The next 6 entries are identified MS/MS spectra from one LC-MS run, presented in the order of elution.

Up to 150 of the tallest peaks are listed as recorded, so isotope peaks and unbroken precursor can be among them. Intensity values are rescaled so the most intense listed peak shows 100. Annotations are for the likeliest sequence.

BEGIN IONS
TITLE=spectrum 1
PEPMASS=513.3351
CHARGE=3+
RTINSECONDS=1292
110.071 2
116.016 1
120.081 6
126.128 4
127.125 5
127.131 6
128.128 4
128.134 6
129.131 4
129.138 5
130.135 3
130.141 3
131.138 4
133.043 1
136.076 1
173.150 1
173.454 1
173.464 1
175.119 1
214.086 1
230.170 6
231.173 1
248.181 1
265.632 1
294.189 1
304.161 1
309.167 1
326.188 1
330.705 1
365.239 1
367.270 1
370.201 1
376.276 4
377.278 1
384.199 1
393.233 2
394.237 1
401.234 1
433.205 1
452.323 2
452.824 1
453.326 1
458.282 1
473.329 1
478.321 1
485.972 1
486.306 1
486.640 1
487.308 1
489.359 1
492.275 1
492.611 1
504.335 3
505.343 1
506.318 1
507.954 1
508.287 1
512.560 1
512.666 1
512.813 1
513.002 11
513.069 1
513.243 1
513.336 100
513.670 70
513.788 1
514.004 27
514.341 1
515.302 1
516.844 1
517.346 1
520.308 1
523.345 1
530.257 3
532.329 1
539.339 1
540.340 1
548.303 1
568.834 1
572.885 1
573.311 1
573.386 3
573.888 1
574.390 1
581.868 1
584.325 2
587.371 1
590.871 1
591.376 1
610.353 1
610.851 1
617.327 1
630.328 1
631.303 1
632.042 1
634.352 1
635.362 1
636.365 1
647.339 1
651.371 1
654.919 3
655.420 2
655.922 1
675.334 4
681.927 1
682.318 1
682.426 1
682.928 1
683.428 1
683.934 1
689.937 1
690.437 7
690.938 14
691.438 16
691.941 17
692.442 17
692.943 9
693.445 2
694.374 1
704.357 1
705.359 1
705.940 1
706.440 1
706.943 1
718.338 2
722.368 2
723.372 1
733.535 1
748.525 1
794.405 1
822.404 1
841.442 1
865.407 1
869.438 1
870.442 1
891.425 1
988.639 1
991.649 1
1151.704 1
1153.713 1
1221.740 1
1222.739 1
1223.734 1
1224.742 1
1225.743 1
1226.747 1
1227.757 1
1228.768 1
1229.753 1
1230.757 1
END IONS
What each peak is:
- y_1 +K[TMT6plex], 376.276
- y_2 +K[TMT6plex], 733.535
- y_2++, 367.270
- y_4++ +GL, 452.323
- y_5++ +E, 516.844
- y_6++ +I, 573.386
- b_1 +[TMT6plex]-Y, 393.233
- b_2 +I, 506.318
- b_3 +E, 635.362
- b_6++ +GLK[TMT6plex], 581.868
- a_1, 365.239
- a_2, 478.321
- prec+++, 513.336
- Imm-Y, 136.076
- cleaved tag, 230.170
- reporter, 126.128
- reporter, 127.125
- reporter, 127.131
- reporter, 128.128
- reporter, 128.134
- reporter, 129.131
- reporter, 129.138
- reporter, 130.135
- reporter, 130.141
- reporter, 131.138
- cleaved tag isotope, 231.173
- y_1 isotope, 377.278
- b_1 isotope, 394.237
- y_4++ isotope, 452.824
- y_4++ 2nd isotope, 453.326
- prec+++ isotope, 513.670
- prec+++ 2nd isotope, 514.004
- prec+++ 3rd isotope, 514.341
- y_5++ isotope, 517.346
- y_6++ isotope, 573.888
- y_6++ 2nd isotope, 574.390
- b_3 isotope, 636.365
Possible sequences: {"[TMT6plex]-YIEGLK[TMT6plex]K[TMT6plex]": "90%"}
PTMs: a TMT 6/10/11-plex tag on the N-terminus, a TMT 6/10/11-plex tag on K6 and a TMT 6/10/11-plex tag on K7
Calculated mass: 1536.9848 Da
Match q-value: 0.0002
Probably mixed in: [TMT6plex]-LDGC[Carbamidomethyl]FSTPEER (3+), giving y_1 175.119, y_2 304.161, y_3 433.205, b_2 458.282, b_3 515.302, y_4 530.257, y_5 631.303, b_4 675.334, y_6 718.338, b_5 822.404, y_7 865.407

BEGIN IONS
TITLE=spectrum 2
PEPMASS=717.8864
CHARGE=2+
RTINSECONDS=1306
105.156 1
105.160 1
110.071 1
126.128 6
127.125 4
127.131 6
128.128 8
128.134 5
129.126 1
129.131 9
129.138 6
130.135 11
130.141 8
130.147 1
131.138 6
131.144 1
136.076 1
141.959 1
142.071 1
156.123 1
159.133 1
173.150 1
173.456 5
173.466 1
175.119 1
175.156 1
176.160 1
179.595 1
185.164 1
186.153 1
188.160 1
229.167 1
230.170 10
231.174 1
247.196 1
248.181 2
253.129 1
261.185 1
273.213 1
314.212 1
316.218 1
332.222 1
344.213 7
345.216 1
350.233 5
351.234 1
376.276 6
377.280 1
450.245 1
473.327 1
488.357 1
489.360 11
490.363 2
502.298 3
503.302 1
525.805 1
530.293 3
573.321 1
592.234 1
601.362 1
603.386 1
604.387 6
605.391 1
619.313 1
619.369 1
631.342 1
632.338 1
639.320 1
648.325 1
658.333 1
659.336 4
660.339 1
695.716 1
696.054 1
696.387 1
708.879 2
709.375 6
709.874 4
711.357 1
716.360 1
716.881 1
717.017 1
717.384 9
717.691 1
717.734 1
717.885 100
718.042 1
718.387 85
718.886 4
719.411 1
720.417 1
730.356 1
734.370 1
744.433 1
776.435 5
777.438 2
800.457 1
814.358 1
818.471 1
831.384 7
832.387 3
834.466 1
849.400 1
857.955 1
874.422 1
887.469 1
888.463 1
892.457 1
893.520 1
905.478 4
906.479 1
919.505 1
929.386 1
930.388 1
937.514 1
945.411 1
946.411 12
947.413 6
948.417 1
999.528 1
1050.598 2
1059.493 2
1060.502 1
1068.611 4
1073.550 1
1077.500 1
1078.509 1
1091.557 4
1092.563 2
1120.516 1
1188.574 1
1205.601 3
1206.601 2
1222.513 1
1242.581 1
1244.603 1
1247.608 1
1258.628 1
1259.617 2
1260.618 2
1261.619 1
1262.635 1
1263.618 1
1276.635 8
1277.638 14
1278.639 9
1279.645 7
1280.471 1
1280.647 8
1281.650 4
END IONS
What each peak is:
- y_1 +K[TMT6plex], 376.276
- y_2 +I, 489.360
- y_3 +D, 604.387
- y_5 +GD, 776.435
- y_6 +E, 905.478
- y_7 +W, 1091.557
- b_1 +[TMT6plex]-N, 344.213
- b_2 +W, 530.293
- b_3 +E, 659.336
- b_5 +GD, 831.384
- b_6 +D, 946.411
- b_7 +I, 1059.493
- y_6-H2O, 887.469
- y_7-H2O, 1073.550
- b_5-NH3, 814.358
- b_6-NH3, 929.386
- a_1, 316.218
- a_2, 502.298
- a_3, 631.342
- prec-H2O++, 708.879
- prec-NH3++, 709.375
- prec++, 717.885
- cleaved tag, 230.170
- reporter, 126.128
- reporter, 127.125
- reporter, 127.131
- reporter, 128.128
- reporter, 128.134
- reporter, 129.126
- reporter, 129.131
- reporter, 129.138
- reporter, 130.135
- reporter, 130.141
- reporter, 130.147
- reporter, 131.138
- reporter, 131.144
- cleaved tag isotope, 231.174
- b_1 isotope, 345.216
- y_1 isotope, 377.280
- y_2 isotope, 490.363
- a_2 isotope, 503.302
- y_3 isotope, 605.391
- b_3 isotope, 660.339
- prec-NH3++ isotope, 709.874
- prec++ isotope, 718.387
- prec++ 2nd isotope, 718.886
- y_5 isotope, 777.438
- b_5 isotope, 832.387
- y_6 isotope, 906.479
- b_6-NH3 isotope, 930.388
- b_6 isotope, 947.413
- b_6 2nd isotope, 948.417
- b_7 isotope, 1060.502
- y_7 isotope, 1092.563
Possible sequences: {"[TMT6plex]-NWEGDDIK[TMT6plex]": "99%"}
PTMs: a TMT 6/10/11-plex tag on the N-terminus and a TMT 6/10/11-plex tag on K8
Calculated mass: 1433.7556 Da
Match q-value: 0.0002

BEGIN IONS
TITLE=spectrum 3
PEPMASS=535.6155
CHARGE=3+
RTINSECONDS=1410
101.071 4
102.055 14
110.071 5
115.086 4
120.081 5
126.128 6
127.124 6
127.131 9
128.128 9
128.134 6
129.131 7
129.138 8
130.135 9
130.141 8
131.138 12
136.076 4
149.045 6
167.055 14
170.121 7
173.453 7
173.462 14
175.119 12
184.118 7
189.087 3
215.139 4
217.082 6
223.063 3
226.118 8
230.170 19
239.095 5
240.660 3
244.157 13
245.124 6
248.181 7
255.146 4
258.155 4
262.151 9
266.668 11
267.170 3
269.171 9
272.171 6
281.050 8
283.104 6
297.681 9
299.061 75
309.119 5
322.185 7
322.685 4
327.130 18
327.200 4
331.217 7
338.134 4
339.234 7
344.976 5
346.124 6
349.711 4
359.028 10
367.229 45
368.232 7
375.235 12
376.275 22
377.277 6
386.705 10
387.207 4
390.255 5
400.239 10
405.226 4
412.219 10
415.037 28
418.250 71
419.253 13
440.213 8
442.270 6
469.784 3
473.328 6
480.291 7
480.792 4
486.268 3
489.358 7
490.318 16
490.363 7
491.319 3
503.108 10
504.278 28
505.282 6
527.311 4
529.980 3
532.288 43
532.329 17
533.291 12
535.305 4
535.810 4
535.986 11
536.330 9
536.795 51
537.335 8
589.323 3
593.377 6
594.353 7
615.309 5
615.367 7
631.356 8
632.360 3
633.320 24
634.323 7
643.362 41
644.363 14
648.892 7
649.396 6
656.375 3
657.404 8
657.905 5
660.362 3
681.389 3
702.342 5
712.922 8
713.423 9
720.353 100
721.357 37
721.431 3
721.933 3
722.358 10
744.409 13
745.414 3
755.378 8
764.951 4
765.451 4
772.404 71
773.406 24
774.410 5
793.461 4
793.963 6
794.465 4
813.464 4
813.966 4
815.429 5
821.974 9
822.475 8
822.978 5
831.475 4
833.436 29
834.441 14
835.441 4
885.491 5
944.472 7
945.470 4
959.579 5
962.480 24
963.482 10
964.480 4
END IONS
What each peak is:
- y_1 +R, 175.119
- y_2 +S, 262.151
- y_3 +L, 375.235
- y_4 +E, 504.278
- y_5 +E, 633.320
- y_6 +S, 720.353
- y_7 +L, 833.436
- y_8 +E, 962.480
- b_1 +[TMT6plex]-T, 331.217
- b_2 +S, 418.250
- b_4 +PQ, 643.362
- b_5 +E, 772.404
- b_6 +L, 885.491
- y_2-NH3, 245.124
- y_4-H2O, 486.268
- y_5-H2O, 615.309
- y_6-H2O, 702.342
- y_7-H2O, 815.429
- y_8-H2O, 944.472
- b_2-H2O, 400.239
- b_5-NH3, 755.378
- a_2, 390.255
- a_4, 615.367
- a_5, 744.409
- int SEE, 346.124
- Imm-Q, 101.071
- Imm-E, 102.055
- cleaved tag, 230.170
- reporter, 126.128
- reporter, 127.124
- reporter, 127.131
- reporter, 128.128
- reporter, 128.134
- reporter, 129.131
- reporter, 129.138
- reporter, 130.135
- reporter, 130.141
- reporter, 131.138
- b_2 isotope, 419.253
- y_4 isotope, 505.282
- y_5 isotope, 634.323
- b_4 isotope, 644.363
- y_6 isotope, 721.357
- y_6 2nd isotope, 722.358
- a_5 isotope, 745.414
- b_5 isotope, 773.406
- b_5 2nd isotope, 774.410
- y_7 isotope, 834.441
- y_7 2nd isotope, 835.441
- y_8-H2O isotope, 945.470
- y_8 isotope, 963.482
- y_8 2nd isotope, 964.480
Possible sequences: {"[TMT6plex]-TSPQELSEELSR": "99%"}
PTMs: a TMT 6/10/11-plex tag on the N-terminus
Calculated mass: 1603.8256 Da
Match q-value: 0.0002

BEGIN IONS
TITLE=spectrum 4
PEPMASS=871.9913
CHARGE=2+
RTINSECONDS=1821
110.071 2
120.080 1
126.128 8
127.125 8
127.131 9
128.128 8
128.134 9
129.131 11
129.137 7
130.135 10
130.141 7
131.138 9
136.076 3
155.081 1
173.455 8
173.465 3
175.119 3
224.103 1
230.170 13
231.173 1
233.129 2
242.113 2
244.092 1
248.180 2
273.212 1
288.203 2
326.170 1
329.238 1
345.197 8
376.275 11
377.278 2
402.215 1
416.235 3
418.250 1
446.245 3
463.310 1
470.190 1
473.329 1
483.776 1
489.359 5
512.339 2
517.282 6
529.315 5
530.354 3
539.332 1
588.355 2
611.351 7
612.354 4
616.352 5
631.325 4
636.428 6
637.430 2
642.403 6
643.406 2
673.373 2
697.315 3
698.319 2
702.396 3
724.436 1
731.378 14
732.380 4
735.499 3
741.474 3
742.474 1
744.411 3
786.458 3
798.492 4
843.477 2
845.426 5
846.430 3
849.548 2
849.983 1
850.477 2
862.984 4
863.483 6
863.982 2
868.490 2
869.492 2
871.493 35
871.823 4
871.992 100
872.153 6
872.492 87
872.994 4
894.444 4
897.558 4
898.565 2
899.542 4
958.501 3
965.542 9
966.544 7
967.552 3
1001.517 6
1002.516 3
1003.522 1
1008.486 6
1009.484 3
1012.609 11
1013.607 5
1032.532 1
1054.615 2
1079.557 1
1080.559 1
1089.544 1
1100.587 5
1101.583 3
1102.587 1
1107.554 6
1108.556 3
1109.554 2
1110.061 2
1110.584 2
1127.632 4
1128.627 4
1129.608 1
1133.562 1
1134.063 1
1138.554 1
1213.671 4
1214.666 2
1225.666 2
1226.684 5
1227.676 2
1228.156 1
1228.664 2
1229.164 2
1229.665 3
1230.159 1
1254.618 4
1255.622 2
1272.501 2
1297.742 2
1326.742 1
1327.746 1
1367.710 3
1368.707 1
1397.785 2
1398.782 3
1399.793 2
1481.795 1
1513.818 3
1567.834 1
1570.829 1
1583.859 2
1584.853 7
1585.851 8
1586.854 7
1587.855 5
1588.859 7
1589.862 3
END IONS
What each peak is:
- y_1 +K[TMT6plex], 376.275
- y_2 +L, 489.359
- y_3 +F, 636.428
- y_4 +V, 735.499
- y_5 +N, 849.548
- y_6 +Y, 1012.609
- y_7 +D, 1127.632
- y_9 +AV, 1297.742
- y_10 +T, 1398.782
- b_1 +[TMT6plex]-D, 345.197
- b_2 +T, 446.245
- b_3 +A, 517.282
- b_4 +V, 616.352
- b_5 +D, 731.378
- b_6 +Y, 894.444
- b_7 +N, 1008.486
- b_8 +V, 1107.554
- b_9 +F, 1254.618
- b_10 +L, 1367.710
- b_8-H2O, 1089.544
- a_2, 418.250
- a_4, 588.355
- a_8, 1079.557
- prec-H2O++, 862.984
- prec-NH3++, 863.483
- prec++, 871.992
- Imm-F, 120.080
- Imm-Y, 136.076
- cleaved tag, 230.170
- reporter, 126.128
- reporter, 127.125
- reporter, 127.131
- reporter, 128.128
- reporter, 128.134
- reporter, 129.131
- reporter, 129.137
- reporter, 130.135
- reporter, 130.141
- reporter, 131.138
- cleaved tag isotope, 231.173
- y_1 isotope, 377.278
- y_3 isotope, 637.430
- b_5 isotope, 732.380
- prec-NH3++ isotope, 863.982
- prec++ isotope, 872.492
- prec++ 2nd isotope, 872.994
- b_7 isotope, 1009.484
- y_6 isotope, 1013.607
- a_8 isotope, 1080.559
- b_8 isotope, 1108.556
- b_8 2nd isotope, 1109.554
- y_7 isotope, 1128.627
- b_9 isotope, 1255.622
- b_10 isotope, 1368.707
- y_10 isotope, 1399.793
Possible sequences: {"[TMT6plex]-DTAVDYNVFLK[TMT6plex]": "99%"}
PTMs: a TMT 6/10/11-plex tag on the N-terminus and a TMT 6/10/11-plex tag on K11
Calculated mass: 1741.9656 Da
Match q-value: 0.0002

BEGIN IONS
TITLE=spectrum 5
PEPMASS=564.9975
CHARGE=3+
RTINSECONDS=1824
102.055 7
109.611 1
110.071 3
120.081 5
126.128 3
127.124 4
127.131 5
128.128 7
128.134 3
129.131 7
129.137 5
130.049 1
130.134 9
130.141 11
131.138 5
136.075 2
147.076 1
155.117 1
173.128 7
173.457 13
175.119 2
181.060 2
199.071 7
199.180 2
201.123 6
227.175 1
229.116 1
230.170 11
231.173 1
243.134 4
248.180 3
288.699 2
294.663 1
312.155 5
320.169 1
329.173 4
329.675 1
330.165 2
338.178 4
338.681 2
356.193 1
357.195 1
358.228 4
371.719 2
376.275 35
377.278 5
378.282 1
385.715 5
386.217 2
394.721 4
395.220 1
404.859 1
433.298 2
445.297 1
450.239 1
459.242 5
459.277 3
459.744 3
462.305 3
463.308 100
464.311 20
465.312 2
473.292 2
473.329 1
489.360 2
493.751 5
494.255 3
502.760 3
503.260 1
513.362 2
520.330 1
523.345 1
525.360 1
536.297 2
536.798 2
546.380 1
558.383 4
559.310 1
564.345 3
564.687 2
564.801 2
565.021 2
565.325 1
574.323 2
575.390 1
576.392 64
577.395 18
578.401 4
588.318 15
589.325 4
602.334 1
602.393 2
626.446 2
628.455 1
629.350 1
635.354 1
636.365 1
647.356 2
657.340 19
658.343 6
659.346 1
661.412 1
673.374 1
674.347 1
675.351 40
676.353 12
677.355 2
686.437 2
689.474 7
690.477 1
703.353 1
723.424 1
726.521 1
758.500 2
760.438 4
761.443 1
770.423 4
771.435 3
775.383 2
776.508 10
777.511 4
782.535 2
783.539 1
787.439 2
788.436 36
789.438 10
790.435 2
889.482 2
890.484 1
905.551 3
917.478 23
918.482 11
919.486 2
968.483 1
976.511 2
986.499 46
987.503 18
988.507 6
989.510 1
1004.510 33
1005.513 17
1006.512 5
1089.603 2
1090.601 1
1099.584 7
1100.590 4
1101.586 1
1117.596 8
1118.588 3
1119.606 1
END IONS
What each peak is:
- y_1 +K[TMT6plex], 376.275
- y_2 +S, 463.308
- y_3 +L, 576.392
- y_3++, 288.699
- y_4 +L, 689.474
- y_5 +S, 776.508
- y_6 +E, 905.551
- b_1 +[TMT6plex]-Q, 358.228
- b_2 +T, 459.277
- b_3 +E, 588.318
- b_4 +S, 675.351
- b_5 +L, 788.436
- b_6 +E, 917.478
- b_7 +S, 1004.510
- b_8 +L, 1117.596
- y_2-H2O, 445.297
- y_3-H2O, 558.383
- y_5-H2O, 758.500
- b_4-H2O, 657.340
- b_5-H2O, 770.423
- b_7-H2O, 986.499
- b_8-H2O, 1099.584
- a_4, 647.356
- a_5, 760.438
- a_6, 889.482
- a_7, 976.511
- a_8, 1089.603
- int SL-CO, 173.128
- int LL-CO, 199.180
- int SL, 201.123
- int LL, 227.175
- int LE, 243.134
- int ESL-H2O, 312.155
- int ESL, 330.165
- Imm-E, 102.055
- cleaved tag, 230.170
- reporter, 126.128
- reporter, 127.124
- reporter, 127.131
- reporter, 128.128
- reporter, 128.134
- reporter, 129.131
- reporter, 129.137
- reporter, 130.134
- reporter, 130.141
- reporter, 131.138
- cleaved tag isotope, 231.173
- y_1 isotope, 377.278
- y_1 2nd isotope, 378.282
- y_2 isotope, 464.311
- y_2 2nd isotope, 465.312
- y_3 isotope, 577.395
- y_3 2nd isotope, 578.401
- b_3 isotope, 589.325
- b_4-H2O isotope, 658.343
- b_4-H2O 2nd isotope, 659.346
- b_4 isotope, 676.353
- b_4 2nd isotope, 677.355
- y_4 isotope, 690.477
- a_5 isotope, 761.443
- y_5 isotope, 777.511
- b_5 isotope, 789.438
- b_5 2nd isotope, 790.435
- a_6 isotope, 890.484
- b_6 isotope, 918.482
- b_6 2nd isotope, 919.486
- b_7-H2O isotope, 987.503
- b_7-H2O 2nd isotope, 988.507
- b_7-H2O 3rd isotope, 989.510
- b_7 isotope, 1005.513
- b_7 2nd isotope, 1006.512
- a_8 isotope, 1090.601
- b_8-H2O isotope, 1100.590
- b_8-H2O 2nd isotope, 1101.586
Possible sequences: {"[TMT6plex]-QTESLESLLSK[TMT6plex]": "99%"}
PTMs: a TMT 6/10/11-plex tag on the N-terminus and a TMT 6/10/11-plex tag on K11
Calculated mass: 1691.9711 Da
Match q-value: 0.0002

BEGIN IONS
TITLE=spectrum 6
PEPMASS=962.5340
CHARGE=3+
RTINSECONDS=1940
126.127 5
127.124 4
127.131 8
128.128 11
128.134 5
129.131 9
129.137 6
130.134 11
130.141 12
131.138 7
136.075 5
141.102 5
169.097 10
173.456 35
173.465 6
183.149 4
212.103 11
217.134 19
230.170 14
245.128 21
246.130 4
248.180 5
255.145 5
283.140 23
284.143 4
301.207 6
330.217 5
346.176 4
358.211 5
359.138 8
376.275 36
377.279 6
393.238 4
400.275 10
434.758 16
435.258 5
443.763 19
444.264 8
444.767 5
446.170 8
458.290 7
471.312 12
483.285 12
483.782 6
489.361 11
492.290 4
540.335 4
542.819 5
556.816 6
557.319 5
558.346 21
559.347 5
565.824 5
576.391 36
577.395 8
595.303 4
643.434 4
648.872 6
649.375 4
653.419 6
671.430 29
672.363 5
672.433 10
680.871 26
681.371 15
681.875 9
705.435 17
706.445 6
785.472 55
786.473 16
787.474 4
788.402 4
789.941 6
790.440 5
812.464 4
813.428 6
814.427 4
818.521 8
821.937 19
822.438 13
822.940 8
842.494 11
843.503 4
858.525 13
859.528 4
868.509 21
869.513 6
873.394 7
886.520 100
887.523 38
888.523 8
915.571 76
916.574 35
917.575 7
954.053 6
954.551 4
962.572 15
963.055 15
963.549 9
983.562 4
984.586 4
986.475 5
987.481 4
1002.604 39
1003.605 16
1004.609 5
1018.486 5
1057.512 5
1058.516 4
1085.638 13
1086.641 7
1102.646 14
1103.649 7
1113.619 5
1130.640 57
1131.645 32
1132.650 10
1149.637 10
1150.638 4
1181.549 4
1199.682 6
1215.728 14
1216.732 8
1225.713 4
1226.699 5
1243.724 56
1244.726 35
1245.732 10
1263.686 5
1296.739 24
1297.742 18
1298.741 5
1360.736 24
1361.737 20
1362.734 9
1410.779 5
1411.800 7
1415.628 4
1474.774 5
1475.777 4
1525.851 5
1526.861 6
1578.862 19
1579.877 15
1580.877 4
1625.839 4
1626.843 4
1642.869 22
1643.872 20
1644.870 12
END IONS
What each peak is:
- y_1 +K[TMT6plex], 376.275
- y_2 +I, 489.361
- y_3 +S, 576.391
- y_4 +E, 705.435
- y_5 +L, 818.521
- y_6 +P, 915.571
- y_6++, 458.290
- y_7 +S, 1002.604
- y_8 +M[Oxidation], 1149.637
- y_9 +N, 1263.686
- y_10 +P, 1360.736
- y_10++, 680.871
- y_11 +N, 1474.774
- y_13 +PA, 1642.869
- y_13++, 821.937
- b_1 +[TMT6plex]-A, 301.207
- b_2 +V, 400.275
- b_3 +A, 471.312
- b_4 +S, 558.346
- b_5 +L, 671.430
- b_6 +N, 785.472
- b_7 +T, 886.520
- b_9 +PF, 1130.640
- b_10 +I, 1243.724
- b_13 +PAN, 1525.851
- y_7-H2O, 984.586
- y_8-CH4SO, 1085.638
- y_9-CH4SO, 1199.682
- y_10-CH4SO, 1296.739
- y_10-CH4SO++, 648.872
- y_10-NH3++, 672.363
- y_11-CH4SO, 1410.779
- y_13-CH4SO, 1578.862
- y_13-NH3, 1625.839
- y_13-CH4SO++, 789.941
- y_13-NH3++, 813.428
- b_4-H2O, 540.335
- b_5-H2O, 653.419
- b_7-H2O, 868.509
- b_9-NH3, 1113.619
- b_10-H2O, 1225.713
- b_10-NH3, 1226.699
- a_5, 643.434
- a_7, 858.525
- a_9, 1102.646
- a_10, 1215.728
- int PA-CO, 141.102
- int PA, 169.097
- int NP, 212.103
- int PF-CO, 217.134
- int PF, 245.128
- int PAN, 283.140
- int TPF, 346.176
- int PFI, 358.211
- int PNM[Oxidation], 359.138
- int PNM[Oxidation]S, 446.170
- cleaved tag, 230.170
- reporter, 126.127
- reporter, 127.124
- reporter, 127.131
- reporter, 128.128
- reporter, 128.134
- reporter, 129.131
- reporter, 129.137
- reporter, 130.134
- reporter, 130.141
- reporter, 131.138
- int PF isotope, 246.130
- int PAN isotope, 284.143
- y_1 isotope, 377.279
- b_4 isotope, 559.347
- y_3 isotope, 577.395
- y_10-CH4SO++ isotope, 649.375
- b_5 isotope, 672.433
- y_10++ isotope, 681.371
- y_10++ 2nd isotope, 681.875
- y_4 isotope, 706.445
- b_6 isotope, 786.473
- b_6 2nd isotope, 787.474
- y_13-CH4SO++ isotope, 790.440
- y_13++ isotope, 822.438
- y_13++ 2nd isotope, 822.940
- a_7 isotope, 859.528
- b_7-H2O isotope, 869.513
- b_7 isotope, 887.523
- b_7 2nd isotope, 888.523
- y_6 isotope, 916.574
- y_6 2nd isotope, 917.575
- y_7 isotope, 1003.605
- y_7 2nd isotope, 1004.609
- y_8-CH4SO isotope, 1086.641
- a_9 isotope, 1103.649
- b_9 isotope, 1131.645
- b_9 2nd isotope, 1132.650
- y_8 isotope, 1150.638
- a_10 isotope, 1216.732
- b_10 isotope, 1244.726
- b_10 2nd isotope, 1245.732
- y_10-CH4SO isotope, 1297.742
- y_10-CH4SO 2nd isotope, 1298.741
- y_10 isotope, 1361.737
- y_10 2nd isotope, 1362.734
- y_11 isotope, 1475.777
- b_13 isotope, 1526.861
- y_13-CH4SO isotope, 1579.877
- y_13-CH4SO 2nd isotope, 1580.877
- y_13-NH3 isotope, 1626.843
- y_13 isotope, 1643.872
- y_13 2nd isotope, 1644.870
Possible sequences: {"[TMT6plex]-AVASLNTPFIPANPNM[Oxidation]SPLESIK[TMT6plex]": "99%"}
PTMs: a TMT 6/10/11-plex tag on the N-terminus, oxidation on M16 and a TMT 6/10/11-plex tag on K23
Calculated mass: 2884.5774 Da
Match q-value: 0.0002

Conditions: The sample comes from Homo sapiens. Experimental condition: material: sperm from semen; clinical group: normal. Protease used: trypsin. Fragment spectra were generated by HCD and measured on Orbitrap Fusion.